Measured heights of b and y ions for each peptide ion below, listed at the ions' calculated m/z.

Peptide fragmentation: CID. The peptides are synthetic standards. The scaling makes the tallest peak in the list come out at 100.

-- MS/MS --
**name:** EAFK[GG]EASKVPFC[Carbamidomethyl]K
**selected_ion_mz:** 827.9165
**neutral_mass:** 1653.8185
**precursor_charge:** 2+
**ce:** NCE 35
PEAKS
[307.143,11%] y2
[389.718,2%] y6^2+
[454.212,6%] y3
[533.273,6%] y9^2+
[551.265,100%] y4
[552.788,1%] b9^2+
[590.293,5%] b4
[601.314,1%] b10^2+
[650.333,14%] y5
[654.342,11%] y10^2+
[719.336,5%] b5
[727.877,14%] y11^2+
[754.864,5%] b12^2+
[763.395,13%] y12^2+
[778.428,8%] y6
[790.373,5%] b6
[865.460,11%] y7
[877.405,3%] b7
[936.497,16%] y8
[1005.500,6%] b8
[1065.540,15%] y9
[1104.568,66%] b9
[1201.621,2%] b10
[1307.678,1%] y10
[1348.690,6%] b11
[1508.720,2%] b12

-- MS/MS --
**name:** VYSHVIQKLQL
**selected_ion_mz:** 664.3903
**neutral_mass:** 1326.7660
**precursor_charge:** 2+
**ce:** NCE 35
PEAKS
[260.160,6%] y2
[263.139,1%] b2
[350.171,2%] b3
[373.245,3%] y3
[478.272,4%] b8^2+
[487.230,11%] b4
[489.808,15%] y8^2+
[501.340,13%] y4
[533.324,24%] y9^2+
[534.814,16%] b9^2+
[586.298,32%] b5
[598.843,100%] b10^2+
[614.856,4%] y10^2+
[629.398,14%] y5
[699.382,17%] b6
[742.482,36%] y6
[827.441,24%] b7
[841.551,14%] y7
[955.536,13%] b8
[978.609,4%] y8
[1065.641,4%] y9
[1068.620,22%] b9

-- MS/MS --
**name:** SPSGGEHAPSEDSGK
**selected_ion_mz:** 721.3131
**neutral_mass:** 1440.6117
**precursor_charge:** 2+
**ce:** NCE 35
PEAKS
[291.166,40%] y3
[386.167,4%] b5
[406.193,6%] y4
[515.210,15%] b6
[528.733,2%] y10^2+
[535.236,4%] y5
[576.234,2%] b12^2+
[585.755,44%] y12^2+
[619.750,10%] b13^2+
[622.268,13%] y6
[629.271,100%] y13^2+
[652.269,17%] b7
[677.797,46%] y14^2+
[790.358,38%] y8
[820.358,4%] b9
[927.417,40%] y9
[1036.433,13%] b11
[1056.459,12%] y10
[1151.460,40%] b12
[1170.502,17%] y12
[1238.492,8%] b13
[1257.534,6%] y13
[1295.513,4%] b14

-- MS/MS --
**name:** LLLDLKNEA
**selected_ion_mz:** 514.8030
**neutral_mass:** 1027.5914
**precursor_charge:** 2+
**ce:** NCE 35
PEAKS
[227.175,42%] b2
[287.663,1%] y5^2+
[333.140,2%] y3
[340.259,9%] b3
[401.719,13%] y7^2+
[455.286,14%] b4
[458.261,6%] y8^2+
[461.235,16%] y4
[470.279,45%] b8^2+
[568.370,9%] b5
[574.320,17%] y5
[689.346,35%] y6
[696.465,4%] b6
[802.430,100%] y7
[810.508,3%] b7
[915.515,3%] y8
[939.551,3%] b8

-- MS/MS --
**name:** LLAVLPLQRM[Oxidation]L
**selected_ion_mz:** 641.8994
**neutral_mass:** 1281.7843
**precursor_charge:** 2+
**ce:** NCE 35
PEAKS
[227.175,6%] b2
[298.213,9%] b3
[338.694,1%] y5^2+
[387.221,5%] y6^2+
[397.281,25%] b4
[435.238,7%] y3
[443.763,5%] y7^2+
[493.297,4%] y8^2+
[502.834,4%] b9^2+
[510.365,45%] b5
[528.815,15%] y9^2+
[563.297,9%] y4
[576.352,15%] b10^2+
[585.357,12%] y10^2+
[607.418,19%] b6
[676.381,3%] y5
[720.502,3%] b7
[773.434,100%] y6
[848.560,3%] b8
[886.518,31%] y7
[985.586,7%] y8
[1004.661,3%] b9
[1056.623,6%] y9
[1169.708,1%] y10

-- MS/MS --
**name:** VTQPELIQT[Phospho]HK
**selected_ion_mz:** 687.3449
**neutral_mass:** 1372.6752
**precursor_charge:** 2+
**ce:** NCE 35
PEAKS
[284.172,3%] y2
[329.182,3%] b3
[426.235,3%] b4
[465.186,6%] y3
[474.731,4%] y7^2+
[523.258,23%] y8^2+
[555.277,3%] b5
[587.287,8%] y9^2+
[593.244,7%] y4
[614.292,2%] b10^2+
[637.811,7%] y10^2+
[668.361,6%] b6
[706.328,10%] y5
[781.445,5%] b7
[819.412,8%] y6
[909.504,3%] b8
[948.455,6%] y7
[1045.508,100%] y8
[1227.577,1%] b10

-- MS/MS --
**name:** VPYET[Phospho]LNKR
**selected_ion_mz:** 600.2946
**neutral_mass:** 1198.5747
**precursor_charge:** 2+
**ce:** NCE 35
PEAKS
[175.119,4%] y1
[197.128,4%] b2
[303.214,4%] y2
[356.181,1%] y5^2+
[360.192,4%] b3
[417.257,8%] y3
[489.234,9%] b4
[502.234,100%] y7^2+
[513.239,2%] b8^2+
[530.341,24%] y4
[550.760,2%] y8^2+
[670.248,3%] b5
[711.355,7%] y5
[783.332,2%] b6
[840.398,5%] y6
[897.375,2%] b7
[1003.461,13%] y7
[1025.470,6%] b8
[1100.514,1%] y8

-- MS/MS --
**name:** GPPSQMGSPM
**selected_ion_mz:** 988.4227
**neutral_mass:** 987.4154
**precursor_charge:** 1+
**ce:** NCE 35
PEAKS
[339.166,2%] b4
[467.225,15%] b5
[522.205,5%] y5
[598.265,30%] b6
[650.264,7%] y6
[655.287,28%] b7
[742.319,100%] b8
[834.348,17%] y8
[839.372,7%] b9
[931.401,5%] y9

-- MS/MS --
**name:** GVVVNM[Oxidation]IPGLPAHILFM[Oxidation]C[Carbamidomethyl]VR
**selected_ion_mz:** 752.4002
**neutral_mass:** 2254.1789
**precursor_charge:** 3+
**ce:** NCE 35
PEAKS
[256.166,6%] b3
[355.234,4%] b4
[469.277,1%] b5
[546.278,2%] y8^2+
[616.312,4%] b6
[630.323,29%] y10^2+
[686.865,4%] y11^2+
[707.897,2%] b14^2+
[715.376,5%] y12^2+
[728.322,4%] y5
[729.396,17%] b7
[763.902,100%] y13^2+
[820.444,27%] y14^2+
[841.406,4%] y6
[883.471,2%] b9
[893.962,19%] y15^2+
[911.491,1%] b17^2+
[950.983,69%] y16^2+
[954.490,2%] y7
[991.507,3%] b18^2+
[996.555,8%] b10
[1000.518,34%] y17^2+
[1050.052,8%] y18^2+
[1259.639,1%] y10

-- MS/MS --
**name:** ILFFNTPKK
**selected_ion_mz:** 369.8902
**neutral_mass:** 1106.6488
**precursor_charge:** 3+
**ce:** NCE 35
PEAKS
[147.113,2%] y1
[227.175,60%] b2
[294.179,2%] y5^2+
[441.248,100%] y7^2+
[473.308,3%] y4
[497.790,77%] y8^2+
[587.351,6%] y5
[734.420,2%] y6

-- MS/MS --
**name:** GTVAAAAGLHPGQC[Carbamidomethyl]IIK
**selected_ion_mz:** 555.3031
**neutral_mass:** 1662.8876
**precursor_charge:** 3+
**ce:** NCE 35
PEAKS
[258.145,5%] b3
[329.182,11%] b4
[400.219,9%] b5
[408.226,8%] y7^2+
[425.233,5%] b10^2+
[471.256,9%] b6
[476.755,15%] y8^2+
[533.312,13%] y4
[542.293,13%] b7
[561.808,33%] y10^2+
[597.327,45%] y11^2+
[599.315,3%] b8
[632.845,78%] y12^2+
[668.364,52%] y13^2+
[702.856,1%] b15^2+
[703.882,100%] y14^2+
[712.399,4%] b9
[718.392,3%] y6
[753.417,41%] y15^2+
[759.398,1%] b16^2+
[815.444,9%] y7
[849.458,5%] b10

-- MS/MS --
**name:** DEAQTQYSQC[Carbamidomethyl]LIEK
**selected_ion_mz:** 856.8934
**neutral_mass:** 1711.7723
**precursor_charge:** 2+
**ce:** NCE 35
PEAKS
[245.077,4%] b2
[276.155,11%] y2
[316.114,11%] b3
[389.239,17%] y3
[439.226,1%] y7^2+
[444.173,13%] b4
[502.324,10%] y4
[545.220,18%] b5
[635.311,3%] y10^2+
[662.354,35%] y5
[673.279,20%] b6
[699.340,20%] y11^2+
[734.859,55%] y12^2+
[790.413,24%] y6
[799.380,6%] y13^2+
[836.342,31%] b7
[877.445,78%] y7
[923.374,6%] b8
[1040.508,100%] y8
[1051.433,14%] b9
[1168.567,39%] y9
[1211.463,7%] b10
[1269.614,63%] y10
[1324.547,17%] b11
[1397.673,3%] y11
[1437.631,27%] b12
[1566.674,13%] b13

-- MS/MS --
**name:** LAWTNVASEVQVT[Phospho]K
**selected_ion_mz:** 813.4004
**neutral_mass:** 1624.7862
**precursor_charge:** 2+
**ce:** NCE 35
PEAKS
[328.127,8%] y2
[371.208,5%] b3
[427.195,10%] y3
[471.221,2%] y8^2+
[472.255,18%] b4
[555.254,15%] y4
[577.776,3%] y10^2+
[586.298,10%] b5
[628.300,2%] y11^2+
[654.322,30%] y5
[685.367,39%] b6
[721.340,60%] y12^2+
[756.404,37%] b7
[783.365,24%] y6
[843.436,11%] b8
[870.397,47%] y7
[941.434,100%] y8
[972.479,8%] b9
[1040.502,20%] y9
[1071.547,14%] b10
[1154.545,26%] y10
[1199.605,5%] b11
[1255.593,20%] y11
[1298.674,11%] b12
[1441.672,2%] y12